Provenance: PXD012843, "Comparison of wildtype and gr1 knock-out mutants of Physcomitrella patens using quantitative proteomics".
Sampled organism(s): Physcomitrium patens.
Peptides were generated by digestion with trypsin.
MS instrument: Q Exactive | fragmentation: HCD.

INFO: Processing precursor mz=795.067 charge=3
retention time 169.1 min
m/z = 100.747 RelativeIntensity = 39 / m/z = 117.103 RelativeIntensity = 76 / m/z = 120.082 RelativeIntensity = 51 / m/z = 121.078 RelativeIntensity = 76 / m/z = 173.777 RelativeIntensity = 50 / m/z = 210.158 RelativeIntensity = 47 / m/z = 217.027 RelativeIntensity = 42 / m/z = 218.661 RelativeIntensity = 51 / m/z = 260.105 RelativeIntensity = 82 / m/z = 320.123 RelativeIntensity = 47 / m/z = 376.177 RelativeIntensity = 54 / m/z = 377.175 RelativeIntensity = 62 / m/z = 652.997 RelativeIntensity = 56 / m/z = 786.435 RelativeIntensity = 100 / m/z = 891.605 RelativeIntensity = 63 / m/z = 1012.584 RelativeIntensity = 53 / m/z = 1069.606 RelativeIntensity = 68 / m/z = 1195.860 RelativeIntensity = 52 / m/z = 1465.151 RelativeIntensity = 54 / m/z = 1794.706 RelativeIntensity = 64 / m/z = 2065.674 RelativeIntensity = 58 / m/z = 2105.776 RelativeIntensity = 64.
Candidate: VC(+57.02)PAPC(+57.02)EGAC(+57.02)VLGIIENPVSIK
Confidence in the match: tentative
Measured neutral mass: 2382.179 Da
Marked peaks:
m/z = 100.747 RelativeIntensity = 39 ion = ? / m/z = 117.103 RelativeIntensity = 76 ion = ? / m/z = 120.082 RelativeIntensity = 51 ion = ? / m/z = 121.078 RelativeIntensity = 76 ion = ? / m/z = 173.777 RelativeIntensity = 50 ion = ? / m/z = 210.158 RelativeIntensity = 47 ion = ? / m/z = 217.027 RelativeIntensity = 42 ion = ? / m/z = 218.661 RelativeIntensity = 51 ion = ? / m/z = 260.105 RelativeIntensity = 82 ion = b2+ / m/z = 320.123 RelativeIntensity = 47 ion = ? / m/z = 376.177 RelativeIntensity = 54 ion = ? / m/z = 377.175 RelativeIntensity = 62 ion = ? / m/z = 652.997 RelativeIntensity = 56 ion = ? / m/z = 786.435 RelativeIntensity = 100 ion = y7+ / m/z = 891.605 RelativeIntensity = 63 ion = ? / m/z = 1012.584 RelativeIntensity = 53 ion = y9+ / m/z = 1069.606 RelativeIntensity = 68 ion = y10+ / m/z = 1195.860 RelativeIntensity = 52 ion = ? / m/z = 1465.151 RelativeIntensity = 54 ion = ? / m/z = 1794.706 RelativeIntensity = 64 ion = ? / m/z = 2065.674 RelativeIntensity = 58 ion = ? / m/z = 2105.776 RelativeIntensity = 64 ion = ?.